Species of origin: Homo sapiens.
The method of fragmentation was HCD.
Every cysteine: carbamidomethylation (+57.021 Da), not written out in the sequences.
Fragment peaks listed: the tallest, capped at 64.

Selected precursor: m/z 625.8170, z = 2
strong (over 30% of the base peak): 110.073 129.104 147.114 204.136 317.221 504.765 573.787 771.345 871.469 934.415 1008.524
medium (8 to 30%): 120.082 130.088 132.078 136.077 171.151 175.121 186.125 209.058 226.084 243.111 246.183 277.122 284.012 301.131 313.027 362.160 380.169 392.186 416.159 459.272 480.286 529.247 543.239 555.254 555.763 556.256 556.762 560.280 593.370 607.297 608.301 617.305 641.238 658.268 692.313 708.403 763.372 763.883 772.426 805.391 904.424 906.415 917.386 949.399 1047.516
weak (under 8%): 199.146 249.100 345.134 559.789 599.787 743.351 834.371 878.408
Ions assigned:
147.114 → y1
204.136 → y2
317.221 → y3
480.286 → y4
593.370 → y5
708.403 → y6
871.469 → y7
1008.524 → y8
504.765 → y8++
243.111 → b2
380.169 → b3
543.239 → b4
658.268 → b5
771.345 → b6
934.415 → b7
129.104 → y1-H2O
130.088 → y1-NH3
186.125 → y2-H2O
559.789 → y9-H2O++
560.280 → y9-NH3++
226.084 → b2-NH3
362.160 → b3-H2O
641.238 → b5-NH3
917.386 → b7-NH3
743.351 → a6
906.415 → a7
617.305 → parent-NH3++
301.131 → int HY
392.186 → int YDL
416.159 → int HYD
529.247 → int HYDL
555.254 → int YDLY
110.073 → imm(H)
136.077 → imm(Y)
Putative peptide: NQHYDLYIGK 0.99
Molecular formula: C57H83N15O17
Calculated monoisotopic mass: 1249.6091 Da
Precursor error: +8.2 ppm
Explained intensity: 68%
Bonds covered: 8 of 9
Protein match: E3 ubiquitin-protein ligase SMURF2 (SMURF2, Q9HAU4)
Location: 62-71
Protein's organism: Homo sapiens
Neutral mass: 1249.619 Da